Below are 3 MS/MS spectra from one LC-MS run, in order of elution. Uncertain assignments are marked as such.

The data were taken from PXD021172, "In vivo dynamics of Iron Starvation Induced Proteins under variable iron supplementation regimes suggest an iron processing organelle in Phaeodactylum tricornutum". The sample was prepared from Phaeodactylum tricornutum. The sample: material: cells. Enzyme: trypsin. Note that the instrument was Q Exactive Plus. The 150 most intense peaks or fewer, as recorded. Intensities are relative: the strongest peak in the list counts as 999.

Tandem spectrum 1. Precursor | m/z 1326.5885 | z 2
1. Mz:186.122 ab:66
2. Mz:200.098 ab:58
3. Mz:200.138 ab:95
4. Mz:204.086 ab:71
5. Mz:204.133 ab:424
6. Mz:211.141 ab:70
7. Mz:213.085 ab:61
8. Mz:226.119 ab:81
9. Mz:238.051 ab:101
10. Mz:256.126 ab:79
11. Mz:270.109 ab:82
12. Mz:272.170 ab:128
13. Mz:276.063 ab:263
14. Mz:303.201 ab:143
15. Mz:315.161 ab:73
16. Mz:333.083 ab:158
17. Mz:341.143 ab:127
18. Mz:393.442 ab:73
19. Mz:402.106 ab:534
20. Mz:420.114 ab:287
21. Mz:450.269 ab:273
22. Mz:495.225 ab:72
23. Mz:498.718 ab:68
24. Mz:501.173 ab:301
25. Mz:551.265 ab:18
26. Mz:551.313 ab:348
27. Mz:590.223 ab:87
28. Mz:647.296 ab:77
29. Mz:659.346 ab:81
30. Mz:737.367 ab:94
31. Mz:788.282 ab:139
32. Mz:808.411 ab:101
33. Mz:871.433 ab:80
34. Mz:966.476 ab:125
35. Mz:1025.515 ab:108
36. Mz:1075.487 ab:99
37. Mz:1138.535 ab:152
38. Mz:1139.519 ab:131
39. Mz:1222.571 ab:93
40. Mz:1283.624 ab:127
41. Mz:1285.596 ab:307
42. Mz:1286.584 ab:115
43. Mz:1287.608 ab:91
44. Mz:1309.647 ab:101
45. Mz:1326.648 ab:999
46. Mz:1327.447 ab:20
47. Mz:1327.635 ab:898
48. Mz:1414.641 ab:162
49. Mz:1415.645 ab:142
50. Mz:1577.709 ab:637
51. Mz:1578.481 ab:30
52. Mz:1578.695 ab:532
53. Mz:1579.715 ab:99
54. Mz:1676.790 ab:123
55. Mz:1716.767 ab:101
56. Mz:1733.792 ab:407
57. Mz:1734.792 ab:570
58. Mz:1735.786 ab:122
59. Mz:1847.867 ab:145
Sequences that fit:
1. C(cam)DGSVADTLGVYEFDTNAE(cam)TFVGK, 0.65
2. C(cam)DGSVADTLGVYEFD(cam)TNAETFVGK, 0.10
Localization is not certain.
Observed mass: 2651.162 Da
Fragment assignments for the leading candidate: 186.122 y2-H2O | 204.133 y2 | 276.063 b2 | 303.201 y3 | 333.083 b3 | 402.106 b4-H2O | 420.114 b4 | 450.269 y4 | 501.173 b5-H2O | 551.313 y5 | 590.223 b6 | 737.367 y6 | 788.282 b8-H2O | 808.411 y7 | 1075.487 b11 | 1138.535 y10 | 1285.596 y11 | 1414.641 y12 | 1415.645 y12 iso1 | 1577.709 y13 | 1676.790 y14 | 1716.767 y15-NH3 | 1733.792 y15 | 1734.792 y15 iso1 | 1735.786 y15 iso2

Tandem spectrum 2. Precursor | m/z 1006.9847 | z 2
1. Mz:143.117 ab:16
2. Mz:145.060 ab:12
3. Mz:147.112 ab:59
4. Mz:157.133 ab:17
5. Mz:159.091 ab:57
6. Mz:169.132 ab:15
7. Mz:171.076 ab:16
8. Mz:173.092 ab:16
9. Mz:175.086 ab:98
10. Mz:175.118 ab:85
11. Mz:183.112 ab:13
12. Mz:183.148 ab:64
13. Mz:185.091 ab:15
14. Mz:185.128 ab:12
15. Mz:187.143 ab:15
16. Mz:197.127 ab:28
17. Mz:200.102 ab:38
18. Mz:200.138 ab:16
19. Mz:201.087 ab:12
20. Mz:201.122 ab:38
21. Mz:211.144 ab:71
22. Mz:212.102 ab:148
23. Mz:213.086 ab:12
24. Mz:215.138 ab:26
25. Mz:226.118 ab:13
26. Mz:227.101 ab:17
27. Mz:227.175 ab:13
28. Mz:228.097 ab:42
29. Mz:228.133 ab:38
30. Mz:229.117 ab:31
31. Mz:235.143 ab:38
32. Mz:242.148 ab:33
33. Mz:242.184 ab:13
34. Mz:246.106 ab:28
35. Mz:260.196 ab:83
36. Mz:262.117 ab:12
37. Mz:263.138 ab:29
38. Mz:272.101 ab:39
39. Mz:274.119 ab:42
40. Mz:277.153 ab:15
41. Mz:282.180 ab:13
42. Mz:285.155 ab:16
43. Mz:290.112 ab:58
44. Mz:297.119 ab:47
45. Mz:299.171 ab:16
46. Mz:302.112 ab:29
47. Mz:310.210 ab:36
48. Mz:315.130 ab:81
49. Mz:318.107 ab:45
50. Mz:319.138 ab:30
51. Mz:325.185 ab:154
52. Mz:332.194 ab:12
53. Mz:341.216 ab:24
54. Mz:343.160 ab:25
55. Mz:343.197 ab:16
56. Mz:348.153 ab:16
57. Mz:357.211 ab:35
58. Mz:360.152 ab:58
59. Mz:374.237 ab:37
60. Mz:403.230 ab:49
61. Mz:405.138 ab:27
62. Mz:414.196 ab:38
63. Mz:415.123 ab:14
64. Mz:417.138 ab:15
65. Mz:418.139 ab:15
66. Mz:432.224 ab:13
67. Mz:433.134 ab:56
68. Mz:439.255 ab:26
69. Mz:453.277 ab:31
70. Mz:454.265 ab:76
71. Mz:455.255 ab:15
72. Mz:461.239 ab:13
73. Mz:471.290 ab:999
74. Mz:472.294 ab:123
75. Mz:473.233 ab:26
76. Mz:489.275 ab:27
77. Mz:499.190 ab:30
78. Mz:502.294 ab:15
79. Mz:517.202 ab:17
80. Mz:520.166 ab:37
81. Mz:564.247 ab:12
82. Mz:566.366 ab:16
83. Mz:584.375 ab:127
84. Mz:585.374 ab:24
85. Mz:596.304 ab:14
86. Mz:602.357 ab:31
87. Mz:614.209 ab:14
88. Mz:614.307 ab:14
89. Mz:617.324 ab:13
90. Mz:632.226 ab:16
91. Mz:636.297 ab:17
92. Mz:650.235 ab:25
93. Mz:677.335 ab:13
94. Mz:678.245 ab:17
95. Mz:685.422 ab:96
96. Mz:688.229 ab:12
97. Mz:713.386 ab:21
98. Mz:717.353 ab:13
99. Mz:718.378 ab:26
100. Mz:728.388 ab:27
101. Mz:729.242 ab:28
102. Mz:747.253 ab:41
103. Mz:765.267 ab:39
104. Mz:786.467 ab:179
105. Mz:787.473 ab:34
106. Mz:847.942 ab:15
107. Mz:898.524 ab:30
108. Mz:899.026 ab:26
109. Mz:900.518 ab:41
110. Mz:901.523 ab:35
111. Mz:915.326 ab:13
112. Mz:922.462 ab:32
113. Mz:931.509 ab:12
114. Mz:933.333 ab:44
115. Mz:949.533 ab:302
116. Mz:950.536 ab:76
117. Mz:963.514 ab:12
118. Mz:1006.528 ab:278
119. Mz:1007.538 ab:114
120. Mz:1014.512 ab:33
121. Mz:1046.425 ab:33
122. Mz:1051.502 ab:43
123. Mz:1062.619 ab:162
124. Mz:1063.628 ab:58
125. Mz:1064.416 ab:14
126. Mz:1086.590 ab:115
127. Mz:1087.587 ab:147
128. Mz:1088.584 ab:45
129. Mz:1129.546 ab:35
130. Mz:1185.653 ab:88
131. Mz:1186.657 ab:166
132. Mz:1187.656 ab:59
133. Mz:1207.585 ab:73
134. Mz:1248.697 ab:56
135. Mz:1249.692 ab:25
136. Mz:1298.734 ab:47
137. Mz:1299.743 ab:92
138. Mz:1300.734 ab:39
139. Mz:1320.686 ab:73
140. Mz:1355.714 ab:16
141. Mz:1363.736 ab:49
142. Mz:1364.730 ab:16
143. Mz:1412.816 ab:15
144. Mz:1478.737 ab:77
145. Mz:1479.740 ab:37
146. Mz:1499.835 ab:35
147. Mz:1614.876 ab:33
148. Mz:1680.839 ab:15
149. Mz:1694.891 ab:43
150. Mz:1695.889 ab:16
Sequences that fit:
1. SGTSW(ox)DDWLYTTLPNLK, 0.75
Observed mass: 2011.955 Da
Fragment assignments: 145.060 b2 | 147.112 y1 | 159.091 imm(W) | 183.148 internal LP-CO | 187.143 internal TL-CO | 197.127 internal TL-H2O | 200.138 internal NL-CO | 211.144 internal LP | 212.102 internal PN | 215.138 internal TL | 228.097 b3-H2O | 228.133 internal NL | 242.184 y2-H2O | 246.106 b3 | 260.196 y2 | 262.117 internal SW(ox)-CO | 272.101 internal SW(ox)-H2O | 274.119 internal DW-CO | 277.153 internal LY | 290.112 internal SW(ox) | 302.112 internal DW | 315.130 b4-H2O | 318.107 internal W(ox)D | 325.185 internal LPN | 357.211 y3-NH3 | 374.237 y3 | 405.138 internal SW(ox)D | 417.138 internal DDW | 433.134 internal W(ox)DD | 453.277 y4-H2O | 454.265 y4-NH3 | 471.290 y4 | 472.294 y4 iso1 | 517.202 b5-H2O | 520.166 internal SW(ox)DD | 584.375 y5 | 585.374 y5 iso1 | 632.226 b6-H2O | 650.235 b6 | 685.422 y6 | 747.253 b7-H2O | 765.267 b7 | 786.467 y7 | 787.473 y7 iso1 | 931.509 y8-H2O | 933.333 b8-H2O | 949.533 y8 | 950.536 y8 iso1 | 1046.425 b9-H2O | 1062.619 y9 | 1063.628 y9 iso1 | 1064.416 b9 | 1248.697 y10 | 1249.692 y10 iso1 | 1363.736 y11 | 1364.730 y11 iso1 | 1478.737 y12 | 1479.740 y12 iso1 | 1680.839 y13

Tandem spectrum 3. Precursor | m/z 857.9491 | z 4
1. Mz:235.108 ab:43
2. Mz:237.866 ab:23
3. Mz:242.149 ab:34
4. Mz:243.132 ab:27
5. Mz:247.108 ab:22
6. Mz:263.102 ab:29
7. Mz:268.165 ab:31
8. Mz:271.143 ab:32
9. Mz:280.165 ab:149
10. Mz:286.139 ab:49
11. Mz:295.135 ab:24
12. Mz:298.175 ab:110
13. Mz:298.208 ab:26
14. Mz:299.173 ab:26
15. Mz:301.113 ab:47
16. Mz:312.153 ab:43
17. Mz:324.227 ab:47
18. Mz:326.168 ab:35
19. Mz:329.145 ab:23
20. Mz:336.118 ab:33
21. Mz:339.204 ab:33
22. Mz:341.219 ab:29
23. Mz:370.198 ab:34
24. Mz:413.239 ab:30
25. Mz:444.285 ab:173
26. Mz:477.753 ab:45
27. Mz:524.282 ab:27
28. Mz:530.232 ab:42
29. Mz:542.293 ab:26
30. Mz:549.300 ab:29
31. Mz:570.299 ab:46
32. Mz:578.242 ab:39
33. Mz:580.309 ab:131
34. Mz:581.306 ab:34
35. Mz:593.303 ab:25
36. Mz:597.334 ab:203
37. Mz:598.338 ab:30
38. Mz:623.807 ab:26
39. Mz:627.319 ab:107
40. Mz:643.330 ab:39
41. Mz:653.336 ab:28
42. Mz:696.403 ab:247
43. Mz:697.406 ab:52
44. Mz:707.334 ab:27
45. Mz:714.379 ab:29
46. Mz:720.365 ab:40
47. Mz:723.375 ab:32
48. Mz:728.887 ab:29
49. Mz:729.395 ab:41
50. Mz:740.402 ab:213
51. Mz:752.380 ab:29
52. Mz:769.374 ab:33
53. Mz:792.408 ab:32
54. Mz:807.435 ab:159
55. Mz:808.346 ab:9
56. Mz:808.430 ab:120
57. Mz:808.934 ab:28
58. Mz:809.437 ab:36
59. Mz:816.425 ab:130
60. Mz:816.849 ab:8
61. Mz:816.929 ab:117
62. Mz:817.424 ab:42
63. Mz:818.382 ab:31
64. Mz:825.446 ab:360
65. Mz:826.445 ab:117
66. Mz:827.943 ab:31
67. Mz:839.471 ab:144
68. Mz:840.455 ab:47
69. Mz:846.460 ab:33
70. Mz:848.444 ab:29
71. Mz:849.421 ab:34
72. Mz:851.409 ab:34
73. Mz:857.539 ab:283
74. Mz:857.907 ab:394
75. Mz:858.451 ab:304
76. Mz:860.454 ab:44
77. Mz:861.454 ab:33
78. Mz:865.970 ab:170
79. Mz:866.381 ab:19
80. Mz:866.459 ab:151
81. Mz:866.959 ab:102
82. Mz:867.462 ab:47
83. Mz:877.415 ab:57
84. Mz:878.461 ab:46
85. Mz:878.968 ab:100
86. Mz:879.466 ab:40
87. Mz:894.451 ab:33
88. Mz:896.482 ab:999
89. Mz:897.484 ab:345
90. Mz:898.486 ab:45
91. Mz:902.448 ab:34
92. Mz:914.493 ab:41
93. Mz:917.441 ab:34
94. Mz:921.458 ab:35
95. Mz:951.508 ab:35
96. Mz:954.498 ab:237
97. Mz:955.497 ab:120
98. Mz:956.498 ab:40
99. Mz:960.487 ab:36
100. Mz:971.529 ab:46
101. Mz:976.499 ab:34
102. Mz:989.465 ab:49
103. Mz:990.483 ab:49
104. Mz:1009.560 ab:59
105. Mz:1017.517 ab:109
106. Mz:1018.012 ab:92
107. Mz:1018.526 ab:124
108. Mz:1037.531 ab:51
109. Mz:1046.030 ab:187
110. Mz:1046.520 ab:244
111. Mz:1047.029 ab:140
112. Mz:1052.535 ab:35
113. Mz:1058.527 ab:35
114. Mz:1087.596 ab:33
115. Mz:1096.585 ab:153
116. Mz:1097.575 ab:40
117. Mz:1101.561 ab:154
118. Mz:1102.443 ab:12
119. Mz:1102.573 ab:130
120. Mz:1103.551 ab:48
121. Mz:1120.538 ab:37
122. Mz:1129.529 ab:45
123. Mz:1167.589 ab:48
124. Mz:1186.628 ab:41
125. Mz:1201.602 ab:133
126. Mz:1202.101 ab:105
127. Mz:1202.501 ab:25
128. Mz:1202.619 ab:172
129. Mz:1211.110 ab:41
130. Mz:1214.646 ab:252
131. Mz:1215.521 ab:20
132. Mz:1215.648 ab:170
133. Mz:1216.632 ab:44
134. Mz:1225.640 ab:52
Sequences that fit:
1. RDNIAGLVDFLKNPTTYDGLESIAEVH(ox)PSIK, 0.70
Observed mass: 3427.767 Da
Fragment assignments: 235.108 internal DF-CO | 242.149 internal IAG | 243.132 internal LE | 263.102 internal DF | 280.165 internal PSI-H2O | 286.139 internal DGL | 298.175 internal PSI | 299.173 y5(2+) | 336.118 internal YDG | 341.219 internal AGLV | 413.239 internal IAEV | 444.285 y4 | 477.753 b9(2+) | 570.299 b5 | 578.242 internal PTTYD | 580.309 y5-NH3 | 597.334 y5 | 598.338 y5 iso1 | 627.319 b6 | 696.403 y6 | 697.406 y6 iso1 | 723.375 b7-NH3 | 728.887 b13(2+) | 729.395 b13(2+) iso1 | 740.402 b7 | 807.435 y7-H2O | 825.446 y7 | 826.445 y7 iso1 | 827.943 b15(2+) | 839.471 b8 | 878.461 b16(2+) | 896.482 y8 | 897.484 y8 iso1 | 898.486 y8 iso2 | 954.498 b9 | 955.497 b9 iso1 | 956.498 b9 iso2 | 1009.560 y9 | 1017.517 b18(2+) | 1018.012 b18(2+) iso1 | 1046.030 b19(2+) | 1096.585 y10 | 1101.561 b10 | 1102.573 b10 iso1 | 1201.602 b22-H2O(2+) | 1202.101 b22-H2O(2+) iso1 | 1214.646 b11 | 1215.648 b11 iso1 | 1225.640 y11